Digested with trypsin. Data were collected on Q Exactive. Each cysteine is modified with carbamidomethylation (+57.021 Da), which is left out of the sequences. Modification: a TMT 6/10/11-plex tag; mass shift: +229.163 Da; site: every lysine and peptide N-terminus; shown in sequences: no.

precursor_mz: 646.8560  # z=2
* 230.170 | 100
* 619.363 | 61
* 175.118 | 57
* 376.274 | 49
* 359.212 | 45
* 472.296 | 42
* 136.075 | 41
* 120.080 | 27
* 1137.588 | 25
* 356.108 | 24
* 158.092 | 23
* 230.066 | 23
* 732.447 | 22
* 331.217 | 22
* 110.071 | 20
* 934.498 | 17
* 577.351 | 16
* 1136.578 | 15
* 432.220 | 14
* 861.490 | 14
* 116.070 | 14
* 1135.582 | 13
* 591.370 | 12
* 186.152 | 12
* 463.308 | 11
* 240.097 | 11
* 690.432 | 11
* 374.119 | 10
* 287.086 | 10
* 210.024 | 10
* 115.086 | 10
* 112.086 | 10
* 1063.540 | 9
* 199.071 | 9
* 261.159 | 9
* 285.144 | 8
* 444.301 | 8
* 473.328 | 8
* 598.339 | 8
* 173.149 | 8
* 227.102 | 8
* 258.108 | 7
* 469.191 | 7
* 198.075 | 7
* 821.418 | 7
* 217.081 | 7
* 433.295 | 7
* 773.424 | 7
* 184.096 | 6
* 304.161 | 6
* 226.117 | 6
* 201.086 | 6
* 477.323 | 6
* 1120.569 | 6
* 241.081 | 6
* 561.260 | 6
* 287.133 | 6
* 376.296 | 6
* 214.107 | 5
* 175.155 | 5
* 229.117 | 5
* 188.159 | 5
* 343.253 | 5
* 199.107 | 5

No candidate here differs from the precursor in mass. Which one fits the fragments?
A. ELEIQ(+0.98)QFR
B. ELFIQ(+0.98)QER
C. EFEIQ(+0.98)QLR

B.

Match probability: 99%
Peak assignments:
  112.09 R-NH3 immonium
  120.08 F immonium
  158.09 y1-NH3
  175.12 y1
  230.17 whole tag
  287.13 y2-NH3
  304.16 y2
  331.22 a1
  359.21 b1
  432.22 y3
  444.30 a2
  472.30 b2
  561.26 y4
  591.37 a3
  619.36 b3
  732.45 b4
  821.42 y6
  861.49 b5
  934.50 y7